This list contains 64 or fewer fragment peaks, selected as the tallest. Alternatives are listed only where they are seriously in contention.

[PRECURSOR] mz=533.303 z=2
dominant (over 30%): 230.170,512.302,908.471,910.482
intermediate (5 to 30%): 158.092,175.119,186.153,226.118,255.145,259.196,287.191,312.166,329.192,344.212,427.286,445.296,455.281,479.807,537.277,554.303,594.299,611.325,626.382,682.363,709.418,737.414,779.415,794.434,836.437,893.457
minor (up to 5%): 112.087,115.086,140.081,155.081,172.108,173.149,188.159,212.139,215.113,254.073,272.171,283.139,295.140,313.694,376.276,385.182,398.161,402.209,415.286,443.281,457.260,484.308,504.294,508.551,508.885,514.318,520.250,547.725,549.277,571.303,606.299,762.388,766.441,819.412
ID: [+229.1629]-GPAGPQGPR (99%)
PTMs: a TMT 6/10/11-plex tag on the N-terminus; Chemical formula: C43[13C]4H77N14[15N]O13; Monoisotopic mass: 1064.5930 Da; Intensity explained: 52%; Backbone bonds with an ion: 7 of 8
Labelled peaks:
  512.302 b4
  230.170 cleaved tag
  737.414 b6
  779.415 y8
  312.166 y3-NH3
  255.145 y2-NH3
  794.434 b7
  287.191 b1
  455.281 b3
  709.418 a6
  175.119 y1
  427.286 a3
  611.325 y6
  226.118 internal PQ
  259.196 a1
  554.303 y5
  537.277 y5-NH3
  682.363 y7
  329.192 y3
  594.299 y6-NH3
  158.092 y1-NH3
  283.139 internal GPQ
  272.171 y2
  762.388 y8-NH3
  484.308 a4
  155.081 internal GP
  766.441 a7
  112.087 Imm-R-NH3

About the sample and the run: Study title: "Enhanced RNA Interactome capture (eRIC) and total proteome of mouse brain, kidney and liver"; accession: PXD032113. The sample was sourced from Mus musculus. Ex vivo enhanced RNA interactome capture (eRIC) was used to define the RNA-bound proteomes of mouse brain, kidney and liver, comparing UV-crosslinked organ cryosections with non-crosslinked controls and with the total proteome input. Recorded for this sample: strain: C57BL/6J; genotype: wild type. Digestion was done with trypsin. Spectrometer: Orbitrap Fusion Lumos.